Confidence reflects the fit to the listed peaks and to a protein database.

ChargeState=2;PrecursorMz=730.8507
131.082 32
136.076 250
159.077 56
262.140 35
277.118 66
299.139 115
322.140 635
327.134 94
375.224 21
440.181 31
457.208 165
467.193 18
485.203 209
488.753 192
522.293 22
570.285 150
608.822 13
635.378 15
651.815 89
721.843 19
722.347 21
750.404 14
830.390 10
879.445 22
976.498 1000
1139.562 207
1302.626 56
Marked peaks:
mz,ion
131.08,a2
136.08,imm(Y)
159.08,b2
262.14,y2
299.14,int. YY-CO
322.14,b3
327.13,int. YY
375.22,y3
457.21,a4
467.19,b4-H2O
485.20,b4
488.75,y8++
522.29,y4
570.29,y9++
635.38,y5
651.82,y10++
721.84,prec-H2O++
722.35,prec-H2O++ M+1
750.40,y6
879.45,y7
976.50,y8
1139.56,y9
1302.63,y10
Best hit: SAYYPEDLFIDK (very strong, 99%)
PTMs: none
Formula: C69H97N13O22
Monoisotopic mass: 1459.6871 Da
Precursor mass error: -0.2 ppm

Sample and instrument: Experimental condition: run type: standard. The peptide ions were fragmented by HCD. Material: synthetic peptides.